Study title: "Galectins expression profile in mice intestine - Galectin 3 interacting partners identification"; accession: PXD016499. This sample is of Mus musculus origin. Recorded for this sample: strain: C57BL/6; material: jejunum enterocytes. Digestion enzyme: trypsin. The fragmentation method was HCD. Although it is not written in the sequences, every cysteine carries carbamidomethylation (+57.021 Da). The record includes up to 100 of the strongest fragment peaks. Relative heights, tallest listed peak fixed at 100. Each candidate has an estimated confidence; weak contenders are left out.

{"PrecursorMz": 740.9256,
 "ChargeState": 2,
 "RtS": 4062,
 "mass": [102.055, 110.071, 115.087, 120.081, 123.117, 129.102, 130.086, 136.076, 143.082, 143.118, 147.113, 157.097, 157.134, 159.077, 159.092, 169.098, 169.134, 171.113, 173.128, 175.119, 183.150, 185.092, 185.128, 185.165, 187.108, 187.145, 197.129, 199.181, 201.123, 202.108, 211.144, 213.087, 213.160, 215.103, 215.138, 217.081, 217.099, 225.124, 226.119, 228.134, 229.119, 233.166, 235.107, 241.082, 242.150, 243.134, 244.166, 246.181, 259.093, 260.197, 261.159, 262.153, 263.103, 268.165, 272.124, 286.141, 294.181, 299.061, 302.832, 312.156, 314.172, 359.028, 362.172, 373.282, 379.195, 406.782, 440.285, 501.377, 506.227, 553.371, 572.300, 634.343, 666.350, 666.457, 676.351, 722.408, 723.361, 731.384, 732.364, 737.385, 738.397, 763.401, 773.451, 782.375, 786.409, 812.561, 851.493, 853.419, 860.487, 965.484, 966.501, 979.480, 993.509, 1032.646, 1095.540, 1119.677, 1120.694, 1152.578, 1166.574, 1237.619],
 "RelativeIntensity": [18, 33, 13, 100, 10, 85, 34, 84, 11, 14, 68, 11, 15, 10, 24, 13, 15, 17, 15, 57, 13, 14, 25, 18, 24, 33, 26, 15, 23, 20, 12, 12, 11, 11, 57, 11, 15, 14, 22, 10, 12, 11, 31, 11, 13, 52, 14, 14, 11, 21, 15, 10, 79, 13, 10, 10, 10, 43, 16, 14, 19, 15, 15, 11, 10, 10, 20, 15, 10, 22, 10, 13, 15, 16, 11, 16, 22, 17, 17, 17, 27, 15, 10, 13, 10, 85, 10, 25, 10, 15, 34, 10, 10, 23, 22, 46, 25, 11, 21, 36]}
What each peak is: 120.081 [F immonium], 129.102 [y1-H2O], 130.086 [y1-NH3], 136.076 [Y immonium], 147.113 [y1], 235.107 [a2], 260.197 [y2], 263.103 [b2], 362.172 [b3], 373.282 [y3], 406.782 [y7^2+], 440.285 [int. PTIK], 501.377 [y4], 506.227 [b5], 553.371 [int. PTIKI], 666.457 [int. PTIKIL], 812.561 [y7], 1032.646 [y9], 1119.677 [y10]
Best candidate: FDVSGYPTIKILK 0.99
Modifications: none; Explained intensity: 35%; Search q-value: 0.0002; Protein: Protein disulfide-isomerase A4 (Pdia4, P08003); Taxon: Mus musculus